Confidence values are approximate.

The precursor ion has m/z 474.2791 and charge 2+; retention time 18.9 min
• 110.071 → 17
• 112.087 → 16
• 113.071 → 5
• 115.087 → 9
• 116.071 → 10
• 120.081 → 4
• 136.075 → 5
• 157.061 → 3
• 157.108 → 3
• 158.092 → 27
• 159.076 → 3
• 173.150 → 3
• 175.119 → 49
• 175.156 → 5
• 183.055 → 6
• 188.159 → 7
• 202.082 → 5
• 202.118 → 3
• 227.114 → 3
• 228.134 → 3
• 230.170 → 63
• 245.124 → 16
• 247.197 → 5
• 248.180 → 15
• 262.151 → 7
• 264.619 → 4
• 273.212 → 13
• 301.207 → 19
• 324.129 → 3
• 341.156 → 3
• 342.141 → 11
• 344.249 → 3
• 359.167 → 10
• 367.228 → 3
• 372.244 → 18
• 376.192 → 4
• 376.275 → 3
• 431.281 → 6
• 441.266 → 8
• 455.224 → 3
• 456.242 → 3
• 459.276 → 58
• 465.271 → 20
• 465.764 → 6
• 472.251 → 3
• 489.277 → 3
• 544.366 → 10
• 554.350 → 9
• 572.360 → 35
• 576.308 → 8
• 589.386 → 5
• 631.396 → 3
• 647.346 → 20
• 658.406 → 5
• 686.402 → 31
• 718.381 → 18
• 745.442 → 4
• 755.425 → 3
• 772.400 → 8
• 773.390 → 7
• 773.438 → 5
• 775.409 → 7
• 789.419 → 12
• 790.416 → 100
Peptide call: (+229.16)-AASLNSR, almost certain, 99%
Modified residues: a TMT 6/10/11-plex tag on the N-terminus
Mass error: +4.0 ppm
Matched intensity: 63%
Cleavages seen: 6 of 6
Source protein: Serine protease 1 (PRSS1, P00760)
Protein positions: 116-122
Organism: Bos taurus
Peptide ends: one end was not made by the enzyme
Assigned peaks:
• 110.071 → 17 "unassigned"
• 112.087 → 16 "Imm-R-NH3"
• 113.071 → 5 "unassigned"
• 115.087 → 9 "unassigned"
• 116.071 → 10 "unassigned"
• 120.081 → 4 "unassigned"
• 136.075 → 5 "unassigned"
• 157.061 → 3 "unassigned"
• 157.108 → 3 "y1-H2O"
• 158.092 → 27 "y1-NH3"
• 159.076 → 3 "internal AS"
• 173.150 → 3 "unassigned"
• 175.119 → 49 "y1"
• 175.156 → 5 "unassigned"
• 183.055 → 6 "unassigned"
• 188.159 → 7 "unassigned"
• 202.082 → 5 "internal NS"
• 202.118 → 3 "unassigned"
• 227.114 → 3 "unassigned"
• 228.134 → 3 "internal LN"
• 230.170 → 63 "tag ion"
• 245.124 → 16 "y2-NH3"
• 247.197 → 5 "unassigned"
• 248.180 → 15 "unassigned"
• 262.151 → 7 "y2"
• 264.619 → 4 "unassigned"
• 273.212 → 13 "a1"
• 301.207 → 19 "b1"
• 324.129 → 3 "unassigned"
• 341.156 → 3 "unassigned"
• 342.141 → 11 "unassigned"
• 344.249 → 3 "a2"
• 359.167 → 10 "y3-NH3"
• 367.228 → 3 "unassigned"
• 372.244 → 18 "b2"
• 376.192 → 4 "y3"
• 376.275 → 3 "unassigned"
• 431.281 → 6 "a3"
• 441.266 → 8 "b3-H2O"
• 455.224 → 3 "unassigned"
• 456.242 → 3 "unassigned"
• 459.276 → 58 "b3"
• 465.271 → 20 "p-H2O^2"
• 465.764 → 6 "p-NH3^2"
• 472.251 → 3 "y4-NH3"
• 489.277 → 3 "y4"
• 544.366 → 10 "a4"
• 554.350 → 9 "b4-H2O"
• 572.360 → 35 "b4"
• 576.308 → 8 "y5"
• 589.386 → 5 "unassigned"
• 631.396 → 3 "unassigned"
• 647.346 → 20 "y6"
• 658.406 → 5 "a5"
• 686.402 → 31 "b5"
• 718.381 → 18 "unassigned"
• 745.442 → 4 "a6"
• 755.425 → 3 "b6-H2O"
• 772.400 → 8 "unassigned"
• 773.390 → 7 "unassigned"
• 773.438 → 5 "b6"
• 775.409 → 7 "unassigned"
• 789.419 → 12 "unassigned"
• 790.416 → 100 "unassigned"

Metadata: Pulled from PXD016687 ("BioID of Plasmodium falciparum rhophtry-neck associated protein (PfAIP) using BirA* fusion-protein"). This one is from Plasmodium falciparum. The study characterises the rhoptry protein ARO and its interacting protein AIP in Plasmodium falciparum and their role in red blood cell invasion. Proximity biotinylation (DiQ-BioID) was used: parasites expressing PfAIP-2xFKBP-GFP and a mCherry-FRB-BirA* ligase were split into rapalog-treated and untreated cultures, biotinylated proteins were enriched and compared by TMT labelling. Conditions of this sample: material: schizont-infected erythrocytes; genotype: PfAIP-2xFKBP-GFP with mCherry-FRB-BirA* ligase; extract: streptavidin enrichment of biotinylated proteins; method: TMT labelling, nanoLC-MS/MS Q Exactive Plus, positive DDA; mixed samples: rapalog-treated and untreated. Digestion of the proteins employed trypsin.